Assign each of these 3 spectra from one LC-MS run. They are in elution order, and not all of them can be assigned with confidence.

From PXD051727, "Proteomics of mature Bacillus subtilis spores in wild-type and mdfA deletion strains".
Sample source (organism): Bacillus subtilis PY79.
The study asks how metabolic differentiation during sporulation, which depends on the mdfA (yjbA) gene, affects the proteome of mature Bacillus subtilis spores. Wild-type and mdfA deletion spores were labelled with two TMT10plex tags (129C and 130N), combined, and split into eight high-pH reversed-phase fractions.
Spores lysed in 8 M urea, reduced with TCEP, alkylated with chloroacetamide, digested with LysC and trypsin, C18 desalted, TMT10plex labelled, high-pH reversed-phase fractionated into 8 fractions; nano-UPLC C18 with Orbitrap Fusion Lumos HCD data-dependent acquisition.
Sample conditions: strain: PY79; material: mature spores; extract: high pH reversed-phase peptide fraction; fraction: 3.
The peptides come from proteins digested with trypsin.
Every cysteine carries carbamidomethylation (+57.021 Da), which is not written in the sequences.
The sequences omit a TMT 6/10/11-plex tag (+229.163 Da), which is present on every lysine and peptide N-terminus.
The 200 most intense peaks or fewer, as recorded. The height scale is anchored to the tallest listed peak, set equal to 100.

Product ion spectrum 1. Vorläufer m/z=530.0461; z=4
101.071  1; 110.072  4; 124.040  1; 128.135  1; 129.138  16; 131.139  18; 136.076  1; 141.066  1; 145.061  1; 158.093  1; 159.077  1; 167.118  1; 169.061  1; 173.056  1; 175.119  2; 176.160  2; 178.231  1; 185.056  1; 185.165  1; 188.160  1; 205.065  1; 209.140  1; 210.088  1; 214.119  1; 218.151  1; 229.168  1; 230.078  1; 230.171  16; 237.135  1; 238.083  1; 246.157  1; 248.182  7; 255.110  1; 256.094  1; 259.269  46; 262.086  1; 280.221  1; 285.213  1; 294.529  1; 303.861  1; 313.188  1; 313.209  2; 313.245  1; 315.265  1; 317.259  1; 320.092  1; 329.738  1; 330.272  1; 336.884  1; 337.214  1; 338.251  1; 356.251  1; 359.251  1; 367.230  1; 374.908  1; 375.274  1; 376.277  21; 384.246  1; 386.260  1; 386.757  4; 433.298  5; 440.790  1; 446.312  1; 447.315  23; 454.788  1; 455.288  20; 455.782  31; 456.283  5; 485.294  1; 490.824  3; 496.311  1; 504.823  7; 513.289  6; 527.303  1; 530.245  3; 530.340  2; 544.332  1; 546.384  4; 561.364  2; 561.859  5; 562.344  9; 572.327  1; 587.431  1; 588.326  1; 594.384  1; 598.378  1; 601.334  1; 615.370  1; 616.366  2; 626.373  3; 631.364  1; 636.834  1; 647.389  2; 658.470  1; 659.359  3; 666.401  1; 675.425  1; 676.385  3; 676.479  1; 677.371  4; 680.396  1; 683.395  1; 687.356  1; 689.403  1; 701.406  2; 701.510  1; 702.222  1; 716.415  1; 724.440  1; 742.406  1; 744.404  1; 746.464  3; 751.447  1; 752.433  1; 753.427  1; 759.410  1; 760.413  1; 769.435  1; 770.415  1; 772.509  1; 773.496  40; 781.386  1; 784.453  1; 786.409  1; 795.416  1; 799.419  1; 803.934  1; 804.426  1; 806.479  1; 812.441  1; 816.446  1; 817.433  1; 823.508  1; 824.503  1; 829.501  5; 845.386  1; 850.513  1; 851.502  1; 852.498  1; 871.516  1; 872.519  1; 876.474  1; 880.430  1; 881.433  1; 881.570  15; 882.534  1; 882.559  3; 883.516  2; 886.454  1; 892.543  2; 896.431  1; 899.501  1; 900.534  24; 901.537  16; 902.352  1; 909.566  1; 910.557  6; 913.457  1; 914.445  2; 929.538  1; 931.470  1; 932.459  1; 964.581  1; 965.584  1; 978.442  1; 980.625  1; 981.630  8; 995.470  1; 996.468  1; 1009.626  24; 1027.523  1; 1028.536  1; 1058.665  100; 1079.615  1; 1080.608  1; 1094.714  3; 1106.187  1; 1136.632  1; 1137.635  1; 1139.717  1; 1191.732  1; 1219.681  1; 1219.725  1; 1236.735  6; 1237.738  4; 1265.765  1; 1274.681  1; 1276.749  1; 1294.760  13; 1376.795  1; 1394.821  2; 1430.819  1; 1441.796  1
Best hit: KAN[Deamidated]HVINGM[Oxidation]N[Deamidated]DAK
ID confidence: weak
Lower-ranked matches: KAN[Deamidated]HVIN[Deamidated]GM[Oxidation]NDAK (weak)
Source protein: Small, acid-soluble spore protein O (sspO, P71031); Residues: 5-17; Taxon: Bacillus subtilis
Fragment annotation under the best match: imm. H (110.072), reporter ion (128.135), reporter ion (129.138), reporter ion (131.139), whole tag (230.171), internal GM[Oxidation]N[Deamidated] (320.092), b2^2 (329.738), b5^3 (337.214), y1-NH3 (359.251), b6^3 (374.908), y1 (376.277), y2 (447.315), b4^2 (455.782), b4^2 iso1 (456.283), b5-H2O^2 (496.311), y3-H2O (544.332), b6^2 (561.859), y3 (562.344), b1 (587.431), b8^2 (647.389), b2 (658.470), y4-H2O (659.359), y4 (677.371), y5-CH4SO (760.413), b3 (773.496), y6-CH4SO (817.433), a4 (882.559), b4-H2O (892.543), b4 (910.557), y7-CH4SO (931.470), y7-NH3 (978.442), a5 (981.630), y7 (995.470), y7 iso1 (996.468), b5 (1009.626), b7-NH3 (1219.725), b8-NH3 (1276.749)

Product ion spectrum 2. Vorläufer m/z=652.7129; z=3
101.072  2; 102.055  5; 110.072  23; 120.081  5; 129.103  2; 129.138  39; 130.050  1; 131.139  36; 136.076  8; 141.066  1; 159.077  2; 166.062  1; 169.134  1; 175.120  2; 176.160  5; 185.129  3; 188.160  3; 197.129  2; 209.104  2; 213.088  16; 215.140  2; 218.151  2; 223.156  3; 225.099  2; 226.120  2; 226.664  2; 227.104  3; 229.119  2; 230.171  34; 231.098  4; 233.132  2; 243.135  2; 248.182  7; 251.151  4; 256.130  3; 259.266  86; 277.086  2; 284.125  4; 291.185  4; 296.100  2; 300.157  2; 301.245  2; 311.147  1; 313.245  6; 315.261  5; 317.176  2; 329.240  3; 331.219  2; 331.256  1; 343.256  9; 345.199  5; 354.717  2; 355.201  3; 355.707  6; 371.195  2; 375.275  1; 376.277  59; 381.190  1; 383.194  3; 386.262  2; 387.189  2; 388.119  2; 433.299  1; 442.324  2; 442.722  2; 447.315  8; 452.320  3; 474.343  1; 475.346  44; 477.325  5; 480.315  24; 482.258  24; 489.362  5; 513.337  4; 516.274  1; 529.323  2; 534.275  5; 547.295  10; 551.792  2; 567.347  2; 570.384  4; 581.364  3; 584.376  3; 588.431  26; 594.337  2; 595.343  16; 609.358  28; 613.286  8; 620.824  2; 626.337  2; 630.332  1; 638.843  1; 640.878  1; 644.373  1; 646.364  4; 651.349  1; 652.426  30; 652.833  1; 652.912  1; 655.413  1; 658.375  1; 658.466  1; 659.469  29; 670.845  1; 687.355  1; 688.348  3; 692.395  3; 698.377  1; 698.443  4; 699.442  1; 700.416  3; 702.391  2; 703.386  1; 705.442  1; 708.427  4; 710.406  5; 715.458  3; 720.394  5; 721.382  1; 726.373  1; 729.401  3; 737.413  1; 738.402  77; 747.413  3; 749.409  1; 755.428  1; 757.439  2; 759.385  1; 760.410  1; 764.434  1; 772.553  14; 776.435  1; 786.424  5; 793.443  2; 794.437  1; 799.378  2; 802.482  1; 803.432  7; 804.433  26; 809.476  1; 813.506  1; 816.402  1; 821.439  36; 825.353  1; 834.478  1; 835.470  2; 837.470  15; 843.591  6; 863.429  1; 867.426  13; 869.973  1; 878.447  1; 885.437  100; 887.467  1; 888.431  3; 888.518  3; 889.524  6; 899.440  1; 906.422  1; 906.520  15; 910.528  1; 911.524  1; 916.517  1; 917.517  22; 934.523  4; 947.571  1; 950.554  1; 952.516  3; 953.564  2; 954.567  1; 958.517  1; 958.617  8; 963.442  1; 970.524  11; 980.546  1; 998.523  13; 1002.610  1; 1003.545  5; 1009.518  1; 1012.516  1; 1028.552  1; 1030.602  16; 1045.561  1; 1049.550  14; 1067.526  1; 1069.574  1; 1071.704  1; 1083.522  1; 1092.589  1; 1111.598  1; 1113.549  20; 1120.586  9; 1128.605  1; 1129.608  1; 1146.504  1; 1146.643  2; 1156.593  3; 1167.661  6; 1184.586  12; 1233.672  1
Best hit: IHEEM[Oxidation]IN[Deamidated]ALAIVK
ID confidence: very strong
Modified residues: oxidation on M5 and deamidation on N7; Calculated mass: 1955.1167 Da; Precursor mass error: +0.1 ppm; Source protein: Aspartate ammonia-lyase (ansB, P26899); Residues: 44-56; Taxon: Bacillus subtilis; Residues the ladder does not order: none
Fragment annotation: imm. E (102.055), imm. H (110.072), reporter ion (129.138), reporter ion (131.139), internal AL (185.129), internal IN[Deamidated] (229.119), whole tag (230.171), internal EM[Oxidation] (277.086), internal IN[Deamidated]A (300.157), a1 (315.261), b1 (343.256), internal N[Deamidated]ALA (371.195), y1 (376.277), a2 (452.320), y2 (475.346), b2 (480.315), a3 (581.364), y3 (588.431), b3 (609.358), y4 (659.469), a4 (710.406), b4-H2O (720.394), b4 (738.402), y5 (772.553), b5-CH4SO (821.439), y6 (843.591), b5-H2O (867.426), b5 (885.437), b6-CH4SO (934.523), y7 (958.617), a6 (970.524), b6 (998.523), b7-CH4SO (1049.550), y8 (1071.704), b7 (1113.549), b8-CH4SO (1120.586), a8 (1156.593), b8 (1184.586), b9-CH4SO (1233.672)

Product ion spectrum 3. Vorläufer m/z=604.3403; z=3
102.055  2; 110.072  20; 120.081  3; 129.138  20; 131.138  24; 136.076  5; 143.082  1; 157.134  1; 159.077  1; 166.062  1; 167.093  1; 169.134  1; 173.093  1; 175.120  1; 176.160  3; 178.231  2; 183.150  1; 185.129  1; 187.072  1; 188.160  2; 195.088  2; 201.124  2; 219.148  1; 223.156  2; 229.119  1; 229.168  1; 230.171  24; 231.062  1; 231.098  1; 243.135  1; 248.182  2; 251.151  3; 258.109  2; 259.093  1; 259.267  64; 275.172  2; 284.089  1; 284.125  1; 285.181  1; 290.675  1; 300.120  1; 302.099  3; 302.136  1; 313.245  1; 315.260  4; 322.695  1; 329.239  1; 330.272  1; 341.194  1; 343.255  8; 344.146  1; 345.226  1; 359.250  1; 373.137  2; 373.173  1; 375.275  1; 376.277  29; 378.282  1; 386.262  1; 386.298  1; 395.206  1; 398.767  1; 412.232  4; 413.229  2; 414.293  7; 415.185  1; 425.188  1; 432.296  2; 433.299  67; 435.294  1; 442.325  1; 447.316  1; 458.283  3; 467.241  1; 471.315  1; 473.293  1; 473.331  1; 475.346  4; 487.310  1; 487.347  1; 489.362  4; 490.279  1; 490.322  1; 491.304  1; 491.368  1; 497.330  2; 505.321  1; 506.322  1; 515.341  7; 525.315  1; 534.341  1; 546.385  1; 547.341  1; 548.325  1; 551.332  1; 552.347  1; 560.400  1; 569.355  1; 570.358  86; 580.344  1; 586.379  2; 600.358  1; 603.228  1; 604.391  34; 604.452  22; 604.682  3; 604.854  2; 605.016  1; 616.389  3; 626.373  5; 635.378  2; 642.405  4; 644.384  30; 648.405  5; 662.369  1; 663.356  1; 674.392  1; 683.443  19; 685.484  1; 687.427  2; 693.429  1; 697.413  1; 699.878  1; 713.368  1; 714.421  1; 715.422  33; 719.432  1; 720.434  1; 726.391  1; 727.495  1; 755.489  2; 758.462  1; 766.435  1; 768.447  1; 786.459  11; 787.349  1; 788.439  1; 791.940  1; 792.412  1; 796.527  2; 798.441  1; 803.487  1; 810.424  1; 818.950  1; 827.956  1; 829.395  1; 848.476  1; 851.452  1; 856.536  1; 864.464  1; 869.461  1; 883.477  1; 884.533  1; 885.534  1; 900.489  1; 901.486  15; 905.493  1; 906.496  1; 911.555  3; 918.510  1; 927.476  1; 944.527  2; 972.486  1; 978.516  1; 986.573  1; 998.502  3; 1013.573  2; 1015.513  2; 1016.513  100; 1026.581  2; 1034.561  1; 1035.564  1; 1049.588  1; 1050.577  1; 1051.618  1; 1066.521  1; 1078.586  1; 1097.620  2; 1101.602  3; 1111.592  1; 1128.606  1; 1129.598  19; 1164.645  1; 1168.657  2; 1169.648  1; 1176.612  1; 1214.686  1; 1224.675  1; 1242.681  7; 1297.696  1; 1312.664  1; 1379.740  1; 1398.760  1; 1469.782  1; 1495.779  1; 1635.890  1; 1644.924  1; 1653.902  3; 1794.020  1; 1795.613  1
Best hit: IN[Deamidated]LAIEEYCVK
ID confidence: strong
Modified residues: deamidation on N2; Calculated mass: 1809.9952 Da; Precursor mass error: +2.1 ppm; Source protein: Lipoate-protein ligase LplJ (lplJ, O07608); Residues: 14-24; Taxon: Bacillus subtilis; Residues the ladder does not order: L3-A4
Fragment annotation: imm. E (102.055), reporter ion (129.138), reporter ion (131.138), imm. Y (136.076), whole tag (230.171), a1 (315.260), b1 (343.255), y1-NH3 (359.250), y1 (376.277), b2 (458.283), y2 (475.346), y3 (635.378), b4 (642.405), a5 (727.495), b5 (755.489), y4 (798.441), a6 (856.536), b6 (884.533), b6 iso1 (885.534), y5 (927.476), b7 (1013.573)